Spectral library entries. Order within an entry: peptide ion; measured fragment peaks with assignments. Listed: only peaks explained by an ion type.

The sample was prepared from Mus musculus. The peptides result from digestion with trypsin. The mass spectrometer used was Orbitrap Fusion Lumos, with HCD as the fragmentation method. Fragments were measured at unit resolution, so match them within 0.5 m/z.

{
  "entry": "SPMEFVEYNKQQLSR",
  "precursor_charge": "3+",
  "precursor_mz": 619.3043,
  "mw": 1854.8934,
  "peakList": [[104.09, 0.13, "imm. M"], [120.13, 0.14, "imm. F"], [136.12, 0.13, "imm. Y"], [157.02, 0.32, "a2 or y1-H2O"], [175.16, 0.11, "y1"], [185.12, 0.23, "b2"], [375.20, 0.09, "y3"], [445.09, 0.15, "b4"], [503.28, 0.23, "y4"], [504.19, 0.10, "y4 isotope"], [518.78, 0.12, "y8++"], [583.32, 0.31, "y9++"], [590.33, 0.50, "y14+++"], [631.36, 0.32, "y5"], [632.67, 0.33, "y10++"], [706.36, 0.49, "y11++"], [759.37, 0.21, "y6"], [760.42, 0.11, "y6 isotope"], [771.05, 0.84, "y12++"], [836.58, 1.00, "y13++"], [873.43, 0.15, "y7"], [874.36, 0.10, "y7 isotope"], [884.89, 0.09, "y14++"]]
}
Match probability: 0.99

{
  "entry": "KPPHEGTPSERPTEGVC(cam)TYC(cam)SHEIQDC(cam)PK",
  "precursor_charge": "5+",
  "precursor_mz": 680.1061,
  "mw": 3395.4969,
  "peakList": [[129.14, 0.34, "y1-H2O"], [147.14, 0.41, "y1"], [244.21, 0.27, "y2"], [374.41, 0.22, "b7++"], [404.18, 0.15, "y3"], [637.47, 0.26, "y10++"], [676.83, 0.23, "p-H2O^5"], [718.93, 0.15, "y11++"], [747.31, 0.19, "b7"], [760.35, 0.15, "y6"], [801.26, 0.52, "b15++"], [849.45, 0.40, "y13++"], [850.51, 0.44, "b16++"], [884.43, 1.00, "y22+++"], [889.37, 0.20, "y7"]]
}
Match probability: 0.99